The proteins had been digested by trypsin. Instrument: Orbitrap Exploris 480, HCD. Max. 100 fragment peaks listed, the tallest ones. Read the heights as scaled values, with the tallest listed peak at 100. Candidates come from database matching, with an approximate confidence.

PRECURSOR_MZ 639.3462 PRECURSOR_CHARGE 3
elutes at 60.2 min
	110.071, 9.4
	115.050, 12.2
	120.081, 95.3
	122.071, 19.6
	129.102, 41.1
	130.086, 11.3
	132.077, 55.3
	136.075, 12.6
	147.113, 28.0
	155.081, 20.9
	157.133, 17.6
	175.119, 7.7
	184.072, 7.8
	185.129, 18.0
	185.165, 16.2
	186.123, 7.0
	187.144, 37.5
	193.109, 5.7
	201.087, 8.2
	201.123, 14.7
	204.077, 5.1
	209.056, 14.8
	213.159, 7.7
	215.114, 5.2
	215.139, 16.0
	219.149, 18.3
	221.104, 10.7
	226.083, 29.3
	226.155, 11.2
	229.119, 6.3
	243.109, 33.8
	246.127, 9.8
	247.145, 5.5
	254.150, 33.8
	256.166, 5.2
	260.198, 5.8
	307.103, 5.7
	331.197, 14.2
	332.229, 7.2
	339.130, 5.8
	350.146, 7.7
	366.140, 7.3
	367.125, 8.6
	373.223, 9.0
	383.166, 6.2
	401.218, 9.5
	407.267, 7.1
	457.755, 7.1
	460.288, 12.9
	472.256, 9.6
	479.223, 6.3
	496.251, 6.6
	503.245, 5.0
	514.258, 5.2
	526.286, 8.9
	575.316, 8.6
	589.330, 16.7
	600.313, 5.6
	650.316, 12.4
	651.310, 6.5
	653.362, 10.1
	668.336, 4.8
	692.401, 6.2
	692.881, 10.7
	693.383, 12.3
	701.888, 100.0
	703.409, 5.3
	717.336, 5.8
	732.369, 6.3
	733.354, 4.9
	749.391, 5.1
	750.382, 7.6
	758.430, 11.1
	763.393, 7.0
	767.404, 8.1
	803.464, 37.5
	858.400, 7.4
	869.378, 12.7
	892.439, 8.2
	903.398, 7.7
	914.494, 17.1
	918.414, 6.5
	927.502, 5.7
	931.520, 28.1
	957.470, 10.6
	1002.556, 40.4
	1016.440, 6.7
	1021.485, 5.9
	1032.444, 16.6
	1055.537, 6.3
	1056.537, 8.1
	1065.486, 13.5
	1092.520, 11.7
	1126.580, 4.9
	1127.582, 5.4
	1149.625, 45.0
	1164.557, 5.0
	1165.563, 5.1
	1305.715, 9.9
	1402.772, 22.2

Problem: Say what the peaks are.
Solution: {"147.113": "y1", "332.229": "y3", "460.288": "y4", "589.330": "y5", "803.464": "y7", "931.520": "y8", "1002.556": "y9", "1149.625": "y10", "575.316": "y10++", "1305.715": "y12", "653.362": "y12++", "1402.772": "y13", "701.888": "y13++", "758.430": "y14++", "243.109": "b2", "514.258": "b5", "668.336": "b7", "767.404": "b8", "129.102": "y1-H2O", "130.086": "y1-NH3", "914.494": "y8-NH3", "457.755": "y8-NH3++", "692.881": "y13-H2O++", "226.083": "b2-NH3", "383.166": "b4-H2O", "496.251": "b5-H2O", "651.310": "b7-NH3", "749.391": "b8-H2O", "750.382": "b8-NH3", "215.114": "a2", "155.081": "int(PG)", "186.123": "int(GK)", "187.144": "int(TL-CO)", "215.139": "int(TL)", "219.149": "int(VF-CO)", "247.145": "int(VF)", "254.150": "int(PGV)", "401.218": "int(PGVF)", "472.256": "int(PGVFA)", "600.313": "int(PGVFAQ)", "120.081": "imm. F", "693.383": "y13-H2O++ 13C"}

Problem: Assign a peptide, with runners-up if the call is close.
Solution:
- NQGTLPGVFAQTLEQGKK, very high, 99%
Further peaks fit a co-eluting peptide: ALAEEIFGDPSK [z=2] - b2 185.129, b3 256.166, y3 331.197, y5 503.245, y6 650.316, y7 763.393, y8 892.439, y9 1021.485, y10 1092.520